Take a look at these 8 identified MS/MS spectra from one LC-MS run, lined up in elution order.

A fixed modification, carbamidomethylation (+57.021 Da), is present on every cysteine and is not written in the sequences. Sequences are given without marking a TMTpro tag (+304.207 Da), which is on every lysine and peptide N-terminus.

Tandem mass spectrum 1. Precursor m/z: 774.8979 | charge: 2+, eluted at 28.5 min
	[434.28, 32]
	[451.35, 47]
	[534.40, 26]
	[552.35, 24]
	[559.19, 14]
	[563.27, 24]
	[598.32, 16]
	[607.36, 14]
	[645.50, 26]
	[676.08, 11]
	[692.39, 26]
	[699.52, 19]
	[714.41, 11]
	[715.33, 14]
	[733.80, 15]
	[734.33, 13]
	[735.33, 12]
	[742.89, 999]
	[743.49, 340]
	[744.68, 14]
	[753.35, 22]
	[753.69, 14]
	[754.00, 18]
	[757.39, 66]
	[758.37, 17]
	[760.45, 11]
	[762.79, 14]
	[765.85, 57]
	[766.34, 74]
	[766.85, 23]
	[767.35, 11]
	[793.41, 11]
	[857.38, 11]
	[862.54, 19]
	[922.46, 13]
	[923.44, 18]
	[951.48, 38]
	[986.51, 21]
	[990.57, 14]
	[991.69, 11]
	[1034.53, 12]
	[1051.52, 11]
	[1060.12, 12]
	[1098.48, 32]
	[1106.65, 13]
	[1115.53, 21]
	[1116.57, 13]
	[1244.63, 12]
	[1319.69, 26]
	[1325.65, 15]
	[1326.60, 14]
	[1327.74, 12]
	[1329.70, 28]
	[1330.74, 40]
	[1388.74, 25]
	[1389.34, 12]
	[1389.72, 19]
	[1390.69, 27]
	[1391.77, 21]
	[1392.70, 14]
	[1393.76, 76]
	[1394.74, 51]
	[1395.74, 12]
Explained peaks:
451.35  y1 +K
986.51  y5
1115.53  y6 +E
563.27  b2 +EE
692.39  b3 +E
951.48  b5 +CV
1098.48  b6 +M[Oxidation]
765.85  prec-H2O^2
1116.57  y6+i
Best candidate: EEECVM[Oxidation]K
Estimated confidence: probable
Other contenders: none

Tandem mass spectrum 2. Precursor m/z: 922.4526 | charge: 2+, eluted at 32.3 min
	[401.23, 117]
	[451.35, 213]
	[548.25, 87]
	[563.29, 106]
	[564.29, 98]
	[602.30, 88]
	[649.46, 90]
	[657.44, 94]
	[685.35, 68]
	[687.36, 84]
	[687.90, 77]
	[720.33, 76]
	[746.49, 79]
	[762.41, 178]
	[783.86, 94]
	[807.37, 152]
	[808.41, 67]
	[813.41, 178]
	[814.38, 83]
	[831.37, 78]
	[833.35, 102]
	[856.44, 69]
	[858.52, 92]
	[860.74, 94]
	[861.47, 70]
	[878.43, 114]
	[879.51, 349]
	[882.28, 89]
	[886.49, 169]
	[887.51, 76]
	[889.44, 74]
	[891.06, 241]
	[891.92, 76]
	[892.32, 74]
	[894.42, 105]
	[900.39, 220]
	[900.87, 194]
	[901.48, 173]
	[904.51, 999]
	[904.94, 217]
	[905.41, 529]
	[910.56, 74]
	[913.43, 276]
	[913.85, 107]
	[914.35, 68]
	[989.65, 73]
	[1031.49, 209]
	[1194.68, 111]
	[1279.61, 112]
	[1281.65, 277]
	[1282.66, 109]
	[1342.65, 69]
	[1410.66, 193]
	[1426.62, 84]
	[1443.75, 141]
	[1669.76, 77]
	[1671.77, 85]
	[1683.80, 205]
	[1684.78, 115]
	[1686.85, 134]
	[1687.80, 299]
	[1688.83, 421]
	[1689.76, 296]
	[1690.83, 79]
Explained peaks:
401.23  y3 +PER
831.37  y7
1031.49  y9 +LS
1194.68  y10 +Y
1281.65  y11 +S
1410.66  y12 +E
563.29  b2 +EE
813.41  b4 +SY
1342.65  b9
1443.75  b10 +T
1669.76  b12 +PE
900.39  y8-H2O
1426.62  b10-NH3
913.43  prec-H2O^2
1282.66  y11+i
Best candidate: EESYLSNSQTPER
Estimated confidence: confident
Other contenders: none

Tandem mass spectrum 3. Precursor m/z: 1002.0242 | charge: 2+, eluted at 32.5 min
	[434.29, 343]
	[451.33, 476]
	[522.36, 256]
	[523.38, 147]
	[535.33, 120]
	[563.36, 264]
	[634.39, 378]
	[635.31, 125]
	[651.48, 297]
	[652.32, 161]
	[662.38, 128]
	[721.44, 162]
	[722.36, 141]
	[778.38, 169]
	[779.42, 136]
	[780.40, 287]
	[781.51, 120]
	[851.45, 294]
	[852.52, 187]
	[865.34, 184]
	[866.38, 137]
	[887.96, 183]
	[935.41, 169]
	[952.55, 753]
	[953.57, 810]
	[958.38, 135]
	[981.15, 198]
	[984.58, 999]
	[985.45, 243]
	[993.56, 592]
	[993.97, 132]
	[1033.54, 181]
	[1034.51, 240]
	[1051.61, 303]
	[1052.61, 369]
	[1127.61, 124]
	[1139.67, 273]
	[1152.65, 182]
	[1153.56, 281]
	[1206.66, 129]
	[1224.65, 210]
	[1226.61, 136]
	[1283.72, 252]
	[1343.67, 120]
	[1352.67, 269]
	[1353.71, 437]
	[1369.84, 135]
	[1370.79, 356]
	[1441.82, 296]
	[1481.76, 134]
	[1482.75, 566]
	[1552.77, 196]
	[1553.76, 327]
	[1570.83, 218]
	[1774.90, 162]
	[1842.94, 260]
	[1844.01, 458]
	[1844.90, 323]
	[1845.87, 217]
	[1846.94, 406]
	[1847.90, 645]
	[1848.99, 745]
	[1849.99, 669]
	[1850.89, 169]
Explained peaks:
451.33  y1 +K
522.36  y2 +A
651.48  y3 +E
780.40  y4 +E
851.45  y5 +A
952.55  y6 +T
1051.61  y7 +V
1369.84  y11
434.29  b1 +E
563.36  b2 +E
634.39  b3 +A
721.44  b4 +S
778.38  b5 +G
865.34  b6 +S
1152.65  b9 +SVT
1352.67  b11 +AE
1481.76  b12 +E
1552.77  b13 +A
1033.54  b8-H2O
535.33  a2
1034.51  y7-NH3 or b8-NH3
635.31  b3+i
652.32  y3+i
781.51  y4+i
852.52  y5+i
Best candidate: EEASGSSVTAEEAK
Estimated confidence: confident
Other contenders: none

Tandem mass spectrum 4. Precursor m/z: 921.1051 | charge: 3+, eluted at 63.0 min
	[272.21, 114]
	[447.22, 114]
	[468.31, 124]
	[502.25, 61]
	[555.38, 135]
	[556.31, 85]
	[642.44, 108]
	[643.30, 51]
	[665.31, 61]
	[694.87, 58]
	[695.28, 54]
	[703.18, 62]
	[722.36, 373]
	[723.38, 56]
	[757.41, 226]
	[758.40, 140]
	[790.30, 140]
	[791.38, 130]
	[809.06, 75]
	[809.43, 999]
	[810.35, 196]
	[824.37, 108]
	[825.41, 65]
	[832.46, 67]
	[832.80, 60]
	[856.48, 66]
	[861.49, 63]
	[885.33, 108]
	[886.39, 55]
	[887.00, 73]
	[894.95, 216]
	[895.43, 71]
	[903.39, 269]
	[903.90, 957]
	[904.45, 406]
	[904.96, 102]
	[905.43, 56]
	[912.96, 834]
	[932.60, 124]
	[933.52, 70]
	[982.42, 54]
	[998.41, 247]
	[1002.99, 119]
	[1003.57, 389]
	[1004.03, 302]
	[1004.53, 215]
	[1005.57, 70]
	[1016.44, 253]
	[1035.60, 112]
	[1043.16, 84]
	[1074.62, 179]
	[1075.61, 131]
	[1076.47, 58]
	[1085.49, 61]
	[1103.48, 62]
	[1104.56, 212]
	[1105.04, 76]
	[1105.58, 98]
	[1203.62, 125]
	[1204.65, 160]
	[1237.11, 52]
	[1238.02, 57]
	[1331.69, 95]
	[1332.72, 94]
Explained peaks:
272.21  y2 +PR
468.31  y4 +PV
555.38  y5 +S
642.44  y6 +S
757.41  y7 +D
856.48  y8 +V
861.49  b5
932.60  b6 +A
1003.57  b7 +A
1074.62  b8 +A
1203.62  b9 +E
1331.69  b10 +Q
1002.99  b17^2
643.30  y6+i
758.40  y7+i
933.52  b6+i
1075.61  b8+i
1332.72  b10+i
Best candidate: NLEEAAAAEQGGGCDQVDSSPVPR
Estimated confidence: probable
Other contenders: none

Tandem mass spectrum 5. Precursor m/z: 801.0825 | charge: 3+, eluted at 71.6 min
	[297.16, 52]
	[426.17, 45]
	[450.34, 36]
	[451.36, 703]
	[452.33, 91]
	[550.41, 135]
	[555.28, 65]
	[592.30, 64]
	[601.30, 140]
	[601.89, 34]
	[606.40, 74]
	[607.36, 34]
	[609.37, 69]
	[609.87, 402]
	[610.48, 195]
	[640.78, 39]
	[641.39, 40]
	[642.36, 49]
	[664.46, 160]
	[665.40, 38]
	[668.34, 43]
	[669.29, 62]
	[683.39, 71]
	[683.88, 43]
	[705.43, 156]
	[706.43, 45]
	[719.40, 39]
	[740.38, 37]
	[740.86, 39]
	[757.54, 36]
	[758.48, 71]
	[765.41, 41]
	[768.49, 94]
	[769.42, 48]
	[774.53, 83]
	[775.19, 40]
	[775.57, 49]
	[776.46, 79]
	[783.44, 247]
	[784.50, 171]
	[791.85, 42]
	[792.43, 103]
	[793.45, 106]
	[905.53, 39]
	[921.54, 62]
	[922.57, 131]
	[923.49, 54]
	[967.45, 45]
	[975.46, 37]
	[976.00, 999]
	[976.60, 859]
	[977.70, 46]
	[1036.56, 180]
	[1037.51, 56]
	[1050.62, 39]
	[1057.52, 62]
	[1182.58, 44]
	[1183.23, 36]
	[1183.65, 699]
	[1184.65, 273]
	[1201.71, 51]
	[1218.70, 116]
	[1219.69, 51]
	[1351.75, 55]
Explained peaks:
451.36  y1 +K
550.41  y2 +V
664.46  y3 +N
793.45  y4 +E
922.57  y5 +E
1050.62  y6 +Q
1218.70  y8 +PA
609.87  y8^2
683.39  y9^2 +F
606.40  b3 +ATE
705.43  b4 +V
792.43  b5 +S
921.54  b6 +E
1036.56  b7 +D
1183.65  b8 +F
592.30  b8^2
1351.75  b10 +PA
740.38  b11^2 +Q
976.00  b15^2
776.46  y4-NH3
905.53  y5-NH3
1201.71  y8-NH3
774.53  b5-H2O
601.30  y8-NH3^2 or y8-H2O^2
452.33  y1+i
607.36  b3+i
665.40  y3+i
706.43  b4+i
923.49  y5+i
1037.51  b7+i
1184.65  b8+i
1219.69  y8+i
Best candidate: ATEVSEDFPAQEENVK
Estimated confidence: confident
Other contenders: none

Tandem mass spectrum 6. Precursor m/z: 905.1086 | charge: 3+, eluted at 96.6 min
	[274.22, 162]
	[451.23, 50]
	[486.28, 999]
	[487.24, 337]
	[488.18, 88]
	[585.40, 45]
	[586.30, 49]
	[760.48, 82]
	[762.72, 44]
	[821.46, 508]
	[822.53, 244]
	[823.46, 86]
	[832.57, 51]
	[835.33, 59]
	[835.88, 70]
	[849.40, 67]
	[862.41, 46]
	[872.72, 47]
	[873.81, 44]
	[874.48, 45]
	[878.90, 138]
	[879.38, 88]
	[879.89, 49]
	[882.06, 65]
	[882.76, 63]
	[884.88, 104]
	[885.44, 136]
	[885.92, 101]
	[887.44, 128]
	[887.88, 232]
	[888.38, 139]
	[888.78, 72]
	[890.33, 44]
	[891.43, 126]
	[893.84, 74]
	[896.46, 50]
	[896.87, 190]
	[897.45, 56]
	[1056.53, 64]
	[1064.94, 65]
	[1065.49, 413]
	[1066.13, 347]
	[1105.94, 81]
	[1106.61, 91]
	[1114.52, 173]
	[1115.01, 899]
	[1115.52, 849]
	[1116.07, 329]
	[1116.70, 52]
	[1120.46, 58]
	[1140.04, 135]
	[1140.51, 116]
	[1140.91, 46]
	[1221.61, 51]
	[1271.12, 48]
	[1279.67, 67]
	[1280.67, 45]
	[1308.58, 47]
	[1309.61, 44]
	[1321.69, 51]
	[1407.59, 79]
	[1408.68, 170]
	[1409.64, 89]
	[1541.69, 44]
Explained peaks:
274.22  y2 +VR
486.28  y4 +PD
585.40  y5 +V
821.46  b6
1120.46  b9 +SPD
1221.61  b10 +T
835.33  b14^2
884.88  b15^2 +V
1065.49  b19^2
1115.01  b20^2 +V
1105.94  b20-H2O^2 or b20-NH3^2
487.24  y4+i
822.53  b6+i
Best candidate: GSSDAVSPDTFTAEVSSDAVPDVR
Estimated confidence: probable
Other contenders: none

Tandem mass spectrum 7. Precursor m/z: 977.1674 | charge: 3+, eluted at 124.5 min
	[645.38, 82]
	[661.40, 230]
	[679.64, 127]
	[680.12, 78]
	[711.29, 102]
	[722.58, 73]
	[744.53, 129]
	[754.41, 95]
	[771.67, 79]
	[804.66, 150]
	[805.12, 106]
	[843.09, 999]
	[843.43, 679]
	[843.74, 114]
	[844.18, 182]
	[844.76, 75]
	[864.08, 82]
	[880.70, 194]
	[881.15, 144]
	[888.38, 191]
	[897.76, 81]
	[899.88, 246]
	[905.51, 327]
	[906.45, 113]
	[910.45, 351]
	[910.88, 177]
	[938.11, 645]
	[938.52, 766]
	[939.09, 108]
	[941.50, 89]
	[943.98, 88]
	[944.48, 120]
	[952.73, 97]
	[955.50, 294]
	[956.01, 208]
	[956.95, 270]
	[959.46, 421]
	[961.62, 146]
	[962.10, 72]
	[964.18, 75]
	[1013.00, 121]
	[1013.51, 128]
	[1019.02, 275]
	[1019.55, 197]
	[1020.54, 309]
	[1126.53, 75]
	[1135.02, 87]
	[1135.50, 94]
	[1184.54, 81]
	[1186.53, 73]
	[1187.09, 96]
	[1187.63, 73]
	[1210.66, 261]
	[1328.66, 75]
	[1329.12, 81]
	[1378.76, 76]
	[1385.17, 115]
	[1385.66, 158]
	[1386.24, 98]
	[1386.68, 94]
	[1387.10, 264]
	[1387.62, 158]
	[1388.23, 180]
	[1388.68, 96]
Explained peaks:
955.50  y14^2
1013.00  y15^2 +D
1135.50  y17^2 +ED
661.40  b4
905.51  b6 +ED
1020.54  b7 +D
961.62  b12^2
1019.02  b13^2 +D
843.43  b17^3
938.52  b20^3 +LGD
1186.53  b9-H2O
952.73  b12-H2O^2
906.45  b6+i
Best candidate: ALGDEDDLAKREDEFVDLGDV
Estimated confidence: probable
Other contenders: none

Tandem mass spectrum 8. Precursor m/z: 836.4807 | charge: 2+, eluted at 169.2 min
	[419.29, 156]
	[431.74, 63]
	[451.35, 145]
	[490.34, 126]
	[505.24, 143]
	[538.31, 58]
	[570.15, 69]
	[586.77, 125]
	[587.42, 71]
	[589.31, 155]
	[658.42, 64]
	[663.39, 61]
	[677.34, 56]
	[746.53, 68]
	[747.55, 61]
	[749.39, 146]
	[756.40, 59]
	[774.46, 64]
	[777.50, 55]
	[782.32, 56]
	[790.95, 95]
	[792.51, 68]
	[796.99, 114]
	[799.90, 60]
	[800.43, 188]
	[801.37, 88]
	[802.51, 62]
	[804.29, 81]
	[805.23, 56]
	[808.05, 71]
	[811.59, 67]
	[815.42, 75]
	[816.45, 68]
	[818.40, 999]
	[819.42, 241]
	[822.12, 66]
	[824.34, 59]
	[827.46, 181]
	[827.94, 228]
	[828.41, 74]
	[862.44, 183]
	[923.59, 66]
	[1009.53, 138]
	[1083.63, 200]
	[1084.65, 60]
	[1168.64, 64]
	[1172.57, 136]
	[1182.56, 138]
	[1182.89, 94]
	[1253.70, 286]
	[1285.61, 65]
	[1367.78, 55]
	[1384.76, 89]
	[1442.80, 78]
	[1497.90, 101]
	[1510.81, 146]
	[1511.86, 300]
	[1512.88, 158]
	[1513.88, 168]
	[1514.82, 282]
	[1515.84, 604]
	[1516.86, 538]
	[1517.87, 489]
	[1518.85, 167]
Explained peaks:
663.39  y5
923.59  y7 +IF
1083.63  y8 +C
1182.56  y9 +V
1253.70  y10 +A
419.29  b1 +N
490.34  b2 +A
589.31  b3 +V
749.39  b4 +C
862.44  b5 +I
1009.53  b6 +F
1172.57  b7 +Y
1285.61  b8 +L
1384.76  b9 +V
1497.90  b10 +L
792.51  y6-H2O
1367.78  b9-NH3
827.46  prec-H2O^2
1084.65  y8+i
Best candidate: NAVCIFYLVLR
Estimated confidence: confident
Other contenders: none

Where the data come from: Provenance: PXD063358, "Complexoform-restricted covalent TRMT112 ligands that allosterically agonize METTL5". Source species: Homo sapiens. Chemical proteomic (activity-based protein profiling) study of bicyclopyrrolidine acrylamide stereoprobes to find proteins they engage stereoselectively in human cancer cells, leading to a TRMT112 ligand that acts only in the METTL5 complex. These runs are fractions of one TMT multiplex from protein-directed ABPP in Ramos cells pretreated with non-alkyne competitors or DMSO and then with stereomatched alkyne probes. Experimental condition: strain: Ramos; material: cells; extract: streptavidin enrichment of probe-labelled proteins (protein-directed ABPP); method: TMT multiplex, MS3, Orbitrap; multiplexed conditions: DMSO or competitors FWG-1A, FWG-1B, FWG-2A, FWG-2B (50 µM, 3 h) followed by alkyne probes FWG-3A, FWG-3B, FWG-4A, FWG-4B (10 µM, 1 h); fraction: 03. Digestion was done with trypsin. The peptide ions were fragmented by CID. Fragment m/z values are accurate only to about 0.5.